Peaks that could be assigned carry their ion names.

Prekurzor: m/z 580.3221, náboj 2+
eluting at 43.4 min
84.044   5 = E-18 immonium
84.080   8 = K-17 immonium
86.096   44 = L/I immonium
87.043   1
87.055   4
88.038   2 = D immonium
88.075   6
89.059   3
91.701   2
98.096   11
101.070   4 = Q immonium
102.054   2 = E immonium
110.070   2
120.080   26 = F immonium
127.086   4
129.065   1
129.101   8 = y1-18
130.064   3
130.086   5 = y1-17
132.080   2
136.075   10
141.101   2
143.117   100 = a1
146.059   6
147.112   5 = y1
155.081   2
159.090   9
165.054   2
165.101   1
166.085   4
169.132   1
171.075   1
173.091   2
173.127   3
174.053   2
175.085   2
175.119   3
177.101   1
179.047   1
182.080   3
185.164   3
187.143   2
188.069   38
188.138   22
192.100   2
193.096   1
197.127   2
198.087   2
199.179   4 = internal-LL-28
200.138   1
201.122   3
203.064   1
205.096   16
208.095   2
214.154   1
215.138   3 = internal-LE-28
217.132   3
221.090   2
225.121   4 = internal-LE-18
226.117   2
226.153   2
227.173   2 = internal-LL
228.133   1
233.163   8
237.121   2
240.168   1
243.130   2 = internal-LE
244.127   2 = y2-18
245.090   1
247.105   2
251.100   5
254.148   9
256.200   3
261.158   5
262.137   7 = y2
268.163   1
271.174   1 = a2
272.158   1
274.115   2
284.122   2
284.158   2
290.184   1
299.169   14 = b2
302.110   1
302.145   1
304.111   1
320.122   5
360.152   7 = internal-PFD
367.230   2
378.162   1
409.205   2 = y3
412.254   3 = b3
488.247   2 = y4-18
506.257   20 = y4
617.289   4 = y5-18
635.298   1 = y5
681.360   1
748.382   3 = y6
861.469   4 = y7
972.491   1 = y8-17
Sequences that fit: {"(cam)-LQLLEPFDK": "likely"}
Neutral mass: 1158.630 Da

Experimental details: Proteolysis: trypsin. MS/MS fragmentation: HCD.